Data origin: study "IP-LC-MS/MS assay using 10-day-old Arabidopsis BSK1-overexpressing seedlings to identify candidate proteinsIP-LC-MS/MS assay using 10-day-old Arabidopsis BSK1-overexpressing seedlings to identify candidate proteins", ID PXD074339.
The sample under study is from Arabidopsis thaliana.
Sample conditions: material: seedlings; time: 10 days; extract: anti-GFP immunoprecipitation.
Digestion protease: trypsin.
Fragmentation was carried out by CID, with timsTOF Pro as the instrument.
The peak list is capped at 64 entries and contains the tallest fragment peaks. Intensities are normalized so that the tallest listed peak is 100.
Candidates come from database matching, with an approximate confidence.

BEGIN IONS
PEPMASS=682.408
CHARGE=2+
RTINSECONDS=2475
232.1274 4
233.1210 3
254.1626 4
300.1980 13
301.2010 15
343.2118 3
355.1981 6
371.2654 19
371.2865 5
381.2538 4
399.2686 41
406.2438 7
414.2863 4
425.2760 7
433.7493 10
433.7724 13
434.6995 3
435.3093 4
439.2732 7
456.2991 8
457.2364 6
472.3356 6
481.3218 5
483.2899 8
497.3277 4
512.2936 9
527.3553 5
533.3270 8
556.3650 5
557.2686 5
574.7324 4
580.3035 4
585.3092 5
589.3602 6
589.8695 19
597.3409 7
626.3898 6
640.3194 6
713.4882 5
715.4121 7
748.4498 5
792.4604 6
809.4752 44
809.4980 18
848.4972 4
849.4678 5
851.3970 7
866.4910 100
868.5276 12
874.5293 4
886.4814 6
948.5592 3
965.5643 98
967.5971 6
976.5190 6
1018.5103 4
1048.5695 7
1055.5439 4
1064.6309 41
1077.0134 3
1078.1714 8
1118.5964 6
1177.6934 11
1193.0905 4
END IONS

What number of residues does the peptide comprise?
13 amino acid residues.

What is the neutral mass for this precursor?
Evaluating 2 × (m/z − 1.00728) gives 1362.801 Da.

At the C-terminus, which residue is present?
It is arginine (R).

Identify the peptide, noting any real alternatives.
#1 SVIVVGPSLSLHR: 99%

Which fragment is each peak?
- y(8), 866.4910
- y(9), 965.5643
- y(7), 809.4752
- b(4), 399.2686
- y(10), 1064.6309
- a(4), 371.2654
- b(3), 300.1980
- y(8)(2+), 433.7493
- y(4), 512.2936
- y(9)(2+), 483.2899
- y(11)(2+), 589.3602
- int. GPSL, 355.1981
- y(8)-NH3, 849.4678
- b(4)-H2O, 381.2538